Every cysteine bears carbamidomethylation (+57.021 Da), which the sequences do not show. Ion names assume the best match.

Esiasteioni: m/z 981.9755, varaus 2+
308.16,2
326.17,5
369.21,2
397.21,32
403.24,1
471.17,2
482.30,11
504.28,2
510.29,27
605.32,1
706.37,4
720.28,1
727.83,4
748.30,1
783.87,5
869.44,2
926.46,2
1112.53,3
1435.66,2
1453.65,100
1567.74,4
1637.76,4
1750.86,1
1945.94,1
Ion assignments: y4+ 504.28, y5+ +T 605.32, y6+ +T 706.37, y7+ +Y 869.44, y8+ +G 926.46, y10+ +EG 1112.53, y13+ +PDE 1453.65, y14++ +I 783.87, y15+ +A 1637.76, y16+ +I 1750.86, b3+ +[Gln->pyro-Glu]-QTI 326.17, b4+ +A 397.21, b5+ +I 510.29, b3-H2O+ 308.16, a4+ 369.21, a5+ 482.30, internal-PDEE 471.17
Candidate: [Gln->pyro-Glu]-QTIAIPDEEGGYTTTEVR
Confidence: 0.99
PTMs: cyclisation to pyroglutamate on the N-terminus
Elemental formula: C84H131N21O33
Intensity explained: 93%
Neutral mass: 1961.936 Da
Order not fixed by the main ion series: Q1-T2, P6-E8, E9-G10, T15-R18

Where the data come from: Species of origin: Phytophthora nicotianae. Sample details: material: zoospore cell body membrane fraction; time: zoospore stage; medium: V8 liquid medium, then 2% water agar for 7 days, zoospores released in water; extract: membrane-enriched (Mem-PER), SDS-PAGE gel band in-gel tryptic digest. Proteolysis was carried out with trypsin. Run on timsTOF Pro.